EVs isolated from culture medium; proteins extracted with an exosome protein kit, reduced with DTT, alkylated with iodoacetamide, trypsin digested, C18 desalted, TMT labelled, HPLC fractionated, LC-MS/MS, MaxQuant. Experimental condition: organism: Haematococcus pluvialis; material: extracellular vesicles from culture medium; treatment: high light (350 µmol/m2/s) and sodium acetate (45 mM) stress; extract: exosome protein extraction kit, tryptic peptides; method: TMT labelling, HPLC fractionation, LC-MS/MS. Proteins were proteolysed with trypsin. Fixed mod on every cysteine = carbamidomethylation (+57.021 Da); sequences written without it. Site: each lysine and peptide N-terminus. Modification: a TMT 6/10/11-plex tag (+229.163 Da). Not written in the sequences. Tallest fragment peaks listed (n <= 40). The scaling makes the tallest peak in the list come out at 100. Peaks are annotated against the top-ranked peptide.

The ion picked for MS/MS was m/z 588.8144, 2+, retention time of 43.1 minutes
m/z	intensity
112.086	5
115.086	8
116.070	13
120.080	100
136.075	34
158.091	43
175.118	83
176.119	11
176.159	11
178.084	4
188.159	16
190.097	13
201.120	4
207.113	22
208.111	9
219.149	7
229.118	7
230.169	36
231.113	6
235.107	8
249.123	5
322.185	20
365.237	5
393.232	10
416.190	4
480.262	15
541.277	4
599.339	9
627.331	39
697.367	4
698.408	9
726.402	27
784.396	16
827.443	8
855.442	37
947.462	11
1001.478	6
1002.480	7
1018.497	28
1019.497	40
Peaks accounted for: 175.118 (y1), 322.185 (y2), 697.367 (y5), 784.396 (y6), 393.232 (b1), 480.262 (b2), 627.331 (b3), 726.402 (b4), 855.442 (b5), 158.091 (y1-NH3), 365.237 (a1), 599.339 (a3), 698.408 (a4), 827.443 (a5), 201.120 (internal VE-CO), 207.113 (internal SF-CO), 229.118 (internal VE), 235.107 (internal SF), 112.086 (imm(R-NH3)), 120.080 (imm(F)), 136.075 (imm(Y)), 230.169 (cleaved tag), 176.119 (y1 iso1)
Proposed sequence: YSFVEFR
Estimated probability: 99%
Modifications: only the fixed ones | Chemical formula: C54[13C]4H82N11[15N]O14 | Precursor error: -3.0 ppm | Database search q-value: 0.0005 | Residues whose order the peaks leave open: none